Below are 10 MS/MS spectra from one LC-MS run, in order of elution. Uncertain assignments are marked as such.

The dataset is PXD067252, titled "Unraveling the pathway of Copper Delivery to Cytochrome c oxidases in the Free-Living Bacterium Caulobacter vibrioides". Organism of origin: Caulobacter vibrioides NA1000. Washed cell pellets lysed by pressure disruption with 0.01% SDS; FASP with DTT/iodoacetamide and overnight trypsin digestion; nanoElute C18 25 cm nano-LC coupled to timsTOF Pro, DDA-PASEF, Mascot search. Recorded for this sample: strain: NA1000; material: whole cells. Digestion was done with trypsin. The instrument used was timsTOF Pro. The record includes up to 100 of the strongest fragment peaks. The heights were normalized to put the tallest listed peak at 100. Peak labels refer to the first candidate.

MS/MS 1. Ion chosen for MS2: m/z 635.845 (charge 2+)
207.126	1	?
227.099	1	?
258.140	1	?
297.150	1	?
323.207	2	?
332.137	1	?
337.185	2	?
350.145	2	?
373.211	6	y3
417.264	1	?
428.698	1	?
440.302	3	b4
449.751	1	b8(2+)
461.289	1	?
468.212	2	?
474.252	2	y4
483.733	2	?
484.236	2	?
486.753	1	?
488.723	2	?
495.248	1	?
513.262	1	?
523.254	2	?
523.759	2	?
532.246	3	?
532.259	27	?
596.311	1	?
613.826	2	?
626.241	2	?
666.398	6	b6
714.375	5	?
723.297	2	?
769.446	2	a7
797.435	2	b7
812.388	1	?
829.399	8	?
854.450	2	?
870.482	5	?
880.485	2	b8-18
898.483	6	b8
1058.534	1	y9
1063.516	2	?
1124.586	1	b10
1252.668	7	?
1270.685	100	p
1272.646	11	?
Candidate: VLARPEMTPEK, very likely, 90%

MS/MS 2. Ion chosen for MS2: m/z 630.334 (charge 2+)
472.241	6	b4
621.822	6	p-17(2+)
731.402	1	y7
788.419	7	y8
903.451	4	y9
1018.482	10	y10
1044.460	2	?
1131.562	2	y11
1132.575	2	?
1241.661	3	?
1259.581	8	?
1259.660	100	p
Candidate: KLDDGGGSELIR, very likely, 90%

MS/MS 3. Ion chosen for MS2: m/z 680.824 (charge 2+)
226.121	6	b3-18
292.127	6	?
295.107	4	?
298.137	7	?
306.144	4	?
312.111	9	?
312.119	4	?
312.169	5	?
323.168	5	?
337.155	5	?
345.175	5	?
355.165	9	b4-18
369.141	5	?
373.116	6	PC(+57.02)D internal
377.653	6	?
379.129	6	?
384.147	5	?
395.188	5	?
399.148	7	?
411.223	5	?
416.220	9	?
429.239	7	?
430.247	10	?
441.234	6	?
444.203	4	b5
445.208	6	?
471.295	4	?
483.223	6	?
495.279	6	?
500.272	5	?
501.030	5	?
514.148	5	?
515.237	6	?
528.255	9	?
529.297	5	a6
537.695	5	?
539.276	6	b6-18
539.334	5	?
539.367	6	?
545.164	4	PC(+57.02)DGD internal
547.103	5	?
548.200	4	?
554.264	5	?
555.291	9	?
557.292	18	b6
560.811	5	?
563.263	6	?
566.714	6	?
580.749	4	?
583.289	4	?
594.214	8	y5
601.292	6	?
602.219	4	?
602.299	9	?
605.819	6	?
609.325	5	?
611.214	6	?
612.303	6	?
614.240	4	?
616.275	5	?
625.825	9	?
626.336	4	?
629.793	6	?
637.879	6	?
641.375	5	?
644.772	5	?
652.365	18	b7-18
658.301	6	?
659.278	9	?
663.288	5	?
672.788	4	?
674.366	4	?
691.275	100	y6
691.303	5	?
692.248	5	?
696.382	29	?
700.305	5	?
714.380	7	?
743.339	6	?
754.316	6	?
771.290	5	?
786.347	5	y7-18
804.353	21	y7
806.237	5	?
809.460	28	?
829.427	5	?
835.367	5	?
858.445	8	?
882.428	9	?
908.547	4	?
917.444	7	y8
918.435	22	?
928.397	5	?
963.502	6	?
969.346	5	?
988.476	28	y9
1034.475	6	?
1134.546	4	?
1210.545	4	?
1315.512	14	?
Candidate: AATEALLPC(+57.02)DGDK, very likely, 90%

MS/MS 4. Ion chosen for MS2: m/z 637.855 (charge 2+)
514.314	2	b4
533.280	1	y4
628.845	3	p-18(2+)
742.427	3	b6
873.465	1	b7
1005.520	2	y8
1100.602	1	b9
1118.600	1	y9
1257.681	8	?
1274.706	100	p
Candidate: RLPFVEMQVR, very likely, 90%

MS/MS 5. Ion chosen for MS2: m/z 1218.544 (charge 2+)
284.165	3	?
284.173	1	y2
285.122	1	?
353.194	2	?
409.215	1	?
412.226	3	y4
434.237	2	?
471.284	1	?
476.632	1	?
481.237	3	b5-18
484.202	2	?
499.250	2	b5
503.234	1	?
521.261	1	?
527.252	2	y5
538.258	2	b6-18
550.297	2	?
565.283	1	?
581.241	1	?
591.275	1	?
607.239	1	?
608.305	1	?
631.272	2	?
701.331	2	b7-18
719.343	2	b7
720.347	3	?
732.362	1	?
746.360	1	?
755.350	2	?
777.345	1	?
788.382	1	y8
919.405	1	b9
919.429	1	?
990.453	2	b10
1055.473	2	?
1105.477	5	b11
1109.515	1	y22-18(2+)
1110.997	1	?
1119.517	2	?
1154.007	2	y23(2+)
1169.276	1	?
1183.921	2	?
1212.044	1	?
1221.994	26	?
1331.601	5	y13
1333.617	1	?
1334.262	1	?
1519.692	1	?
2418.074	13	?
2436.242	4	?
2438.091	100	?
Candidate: EAQGLGYAEADPTMDVGGFDAGHK, very likely, 90%

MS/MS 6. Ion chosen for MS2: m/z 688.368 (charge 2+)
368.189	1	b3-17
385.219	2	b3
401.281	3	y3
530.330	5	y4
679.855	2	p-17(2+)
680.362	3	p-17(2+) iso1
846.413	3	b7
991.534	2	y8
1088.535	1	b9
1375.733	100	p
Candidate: RLDQAFDEIIR, very likely, 90%

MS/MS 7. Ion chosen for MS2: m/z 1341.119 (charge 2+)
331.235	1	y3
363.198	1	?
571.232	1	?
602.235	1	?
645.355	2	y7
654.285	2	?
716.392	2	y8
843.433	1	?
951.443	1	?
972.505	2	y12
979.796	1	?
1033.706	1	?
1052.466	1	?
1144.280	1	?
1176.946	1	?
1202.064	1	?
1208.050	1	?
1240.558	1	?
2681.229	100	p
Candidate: TTGFC(+57.02)AGADLGELGGGGGMAGGAAGGEAALK, toss-up, 60%

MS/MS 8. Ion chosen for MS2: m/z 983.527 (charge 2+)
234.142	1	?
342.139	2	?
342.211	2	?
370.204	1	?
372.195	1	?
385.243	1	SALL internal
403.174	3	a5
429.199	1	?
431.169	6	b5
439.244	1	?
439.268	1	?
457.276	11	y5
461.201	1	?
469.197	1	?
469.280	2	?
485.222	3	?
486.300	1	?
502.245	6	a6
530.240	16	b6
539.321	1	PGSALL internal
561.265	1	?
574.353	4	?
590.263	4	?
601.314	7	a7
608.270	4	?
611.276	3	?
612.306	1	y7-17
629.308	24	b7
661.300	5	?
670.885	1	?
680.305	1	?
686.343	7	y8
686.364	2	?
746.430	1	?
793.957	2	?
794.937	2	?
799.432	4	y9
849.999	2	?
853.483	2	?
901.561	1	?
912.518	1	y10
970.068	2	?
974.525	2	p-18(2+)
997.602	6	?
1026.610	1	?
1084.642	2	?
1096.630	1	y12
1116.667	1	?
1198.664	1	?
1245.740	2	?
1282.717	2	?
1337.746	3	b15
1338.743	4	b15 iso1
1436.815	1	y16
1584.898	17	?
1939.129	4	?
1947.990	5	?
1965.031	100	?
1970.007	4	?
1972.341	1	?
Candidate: VC(+57.02)GGGVVPGSALLIGGDPGVGK, very likely, 90%
Probable second peptide in the scan: GGSASTFASNSPGGVINLISK (2+), giving 461.20 = b6 | 574.35 = y5 | 608.27 = b7 | 997.60 = y10 | 1084.64 = y11

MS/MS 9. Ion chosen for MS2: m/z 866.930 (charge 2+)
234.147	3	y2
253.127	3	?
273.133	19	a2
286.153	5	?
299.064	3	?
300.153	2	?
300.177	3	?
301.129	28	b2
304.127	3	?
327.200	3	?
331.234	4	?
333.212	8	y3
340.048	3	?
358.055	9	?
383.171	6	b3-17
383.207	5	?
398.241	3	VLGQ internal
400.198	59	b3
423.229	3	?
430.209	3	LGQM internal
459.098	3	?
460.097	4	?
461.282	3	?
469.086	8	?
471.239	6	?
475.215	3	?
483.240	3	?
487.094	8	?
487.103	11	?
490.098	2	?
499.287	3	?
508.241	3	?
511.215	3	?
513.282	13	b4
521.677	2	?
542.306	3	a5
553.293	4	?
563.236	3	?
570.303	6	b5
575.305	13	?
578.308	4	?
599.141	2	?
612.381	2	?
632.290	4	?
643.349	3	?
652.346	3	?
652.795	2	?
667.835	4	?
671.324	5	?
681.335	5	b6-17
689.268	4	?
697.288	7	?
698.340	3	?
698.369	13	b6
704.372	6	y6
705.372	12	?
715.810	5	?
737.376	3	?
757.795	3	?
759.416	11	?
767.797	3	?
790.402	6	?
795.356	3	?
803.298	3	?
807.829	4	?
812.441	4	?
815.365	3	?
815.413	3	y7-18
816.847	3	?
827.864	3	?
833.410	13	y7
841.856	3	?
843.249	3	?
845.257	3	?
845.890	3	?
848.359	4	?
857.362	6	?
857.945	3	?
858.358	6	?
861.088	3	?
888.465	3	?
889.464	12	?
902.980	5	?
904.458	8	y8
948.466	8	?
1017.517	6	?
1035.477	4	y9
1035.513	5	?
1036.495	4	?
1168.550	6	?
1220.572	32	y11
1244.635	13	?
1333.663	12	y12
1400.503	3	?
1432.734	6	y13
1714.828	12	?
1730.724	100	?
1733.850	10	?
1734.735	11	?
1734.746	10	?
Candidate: NWVLGQMAEQGWVSK, near certain, 99%

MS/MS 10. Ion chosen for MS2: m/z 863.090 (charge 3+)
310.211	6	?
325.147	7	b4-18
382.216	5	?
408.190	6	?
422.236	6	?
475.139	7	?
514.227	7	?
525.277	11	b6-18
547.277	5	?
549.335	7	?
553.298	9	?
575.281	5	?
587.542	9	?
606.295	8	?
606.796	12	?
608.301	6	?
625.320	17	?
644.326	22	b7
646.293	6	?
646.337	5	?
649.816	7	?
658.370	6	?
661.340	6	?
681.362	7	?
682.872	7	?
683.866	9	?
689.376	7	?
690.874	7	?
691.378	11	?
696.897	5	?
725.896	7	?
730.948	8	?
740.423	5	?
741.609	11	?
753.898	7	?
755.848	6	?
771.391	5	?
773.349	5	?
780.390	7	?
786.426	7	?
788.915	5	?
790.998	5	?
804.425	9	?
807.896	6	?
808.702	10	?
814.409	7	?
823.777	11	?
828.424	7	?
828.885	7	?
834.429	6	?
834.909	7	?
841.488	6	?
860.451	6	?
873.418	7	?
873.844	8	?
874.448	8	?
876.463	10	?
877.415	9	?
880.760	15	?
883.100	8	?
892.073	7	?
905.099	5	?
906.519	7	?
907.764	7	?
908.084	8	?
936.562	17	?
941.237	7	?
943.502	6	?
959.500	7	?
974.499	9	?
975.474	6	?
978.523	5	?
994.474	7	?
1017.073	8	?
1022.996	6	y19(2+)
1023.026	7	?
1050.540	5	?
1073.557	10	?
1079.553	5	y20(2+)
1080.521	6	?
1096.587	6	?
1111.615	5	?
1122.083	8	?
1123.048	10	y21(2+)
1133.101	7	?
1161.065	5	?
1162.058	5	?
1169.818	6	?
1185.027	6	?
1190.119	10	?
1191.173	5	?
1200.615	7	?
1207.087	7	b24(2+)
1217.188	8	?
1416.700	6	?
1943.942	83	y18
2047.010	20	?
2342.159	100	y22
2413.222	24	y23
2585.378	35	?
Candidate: SSAPSLTPAGGFEDPFADFPPARPR, very likely, 90%